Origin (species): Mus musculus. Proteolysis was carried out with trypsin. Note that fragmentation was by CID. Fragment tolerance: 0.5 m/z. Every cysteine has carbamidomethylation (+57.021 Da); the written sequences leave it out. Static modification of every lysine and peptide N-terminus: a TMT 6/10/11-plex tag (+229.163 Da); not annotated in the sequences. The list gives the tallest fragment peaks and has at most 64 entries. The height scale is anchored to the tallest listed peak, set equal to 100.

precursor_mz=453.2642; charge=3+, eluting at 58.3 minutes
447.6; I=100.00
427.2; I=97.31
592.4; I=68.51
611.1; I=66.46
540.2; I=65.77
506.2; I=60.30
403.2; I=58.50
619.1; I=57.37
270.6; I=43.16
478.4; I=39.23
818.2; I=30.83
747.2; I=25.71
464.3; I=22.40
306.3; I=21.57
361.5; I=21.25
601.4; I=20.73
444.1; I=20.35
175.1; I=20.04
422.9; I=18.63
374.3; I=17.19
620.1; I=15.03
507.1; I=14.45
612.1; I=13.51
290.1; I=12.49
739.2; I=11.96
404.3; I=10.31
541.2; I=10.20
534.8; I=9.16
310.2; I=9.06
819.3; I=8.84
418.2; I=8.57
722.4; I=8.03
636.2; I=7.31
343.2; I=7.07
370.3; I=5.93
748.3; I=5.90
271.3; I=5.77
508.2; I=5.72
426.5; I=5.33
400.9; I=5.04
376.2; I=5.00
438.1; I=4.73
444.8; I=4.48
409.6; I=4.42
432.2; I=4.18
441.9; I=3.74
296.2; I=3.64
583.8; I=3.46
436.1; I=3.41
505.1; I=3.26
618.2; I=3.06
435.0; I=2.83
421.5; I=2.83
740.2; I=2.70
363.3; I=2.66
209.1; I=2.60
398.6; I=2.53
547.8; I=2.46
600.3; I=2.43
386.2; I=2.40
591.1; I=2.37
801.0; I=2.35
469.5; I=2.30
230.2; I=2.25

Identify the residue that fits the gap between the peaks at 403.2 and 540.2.
The gap comes to 137.0. The residue that fits is histidine (H), residue mass 137.1.

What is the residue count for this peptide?
The peptide has 9 residues.

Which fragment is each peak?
[(175.1, "y1 +R"), (290.1, "y2 +D"), (403.2, "y3 +I"), (540.2, "y4 +H"), (270.6, "y4^2"), (611.1, "y5 +A"), (306.3, "y5^2"), (739.2, "y6 +Q"), (370.3, "y6^2"), (427.2, "y7^2 +I"), (343.2, "b1 +I"), (506.2, "b2 +Y"), (619.1, "b3 +I"), (310.2, "b3^2"), (747.2, "b4 +Q"), (374.3, "b4^2"), (818.2, "b5 +A"), (409.6, "b5^2"), (478.4, "b6^2 +H"), (534.8, "b7^2 +I"), (592.4, "b8^2 +D"), (404.3, "y3 13C"), (507.1, "b2 13C"), (541.2, "y4 13C"), (612.1, "y5 13C"), (620.1, "b3 13C"), (740.2, "y6 13C"), (748.3, "b4 13C"), (819.3, "b5 13C")]

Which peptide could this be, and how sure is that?
1. IYIQAHIDR (0.99)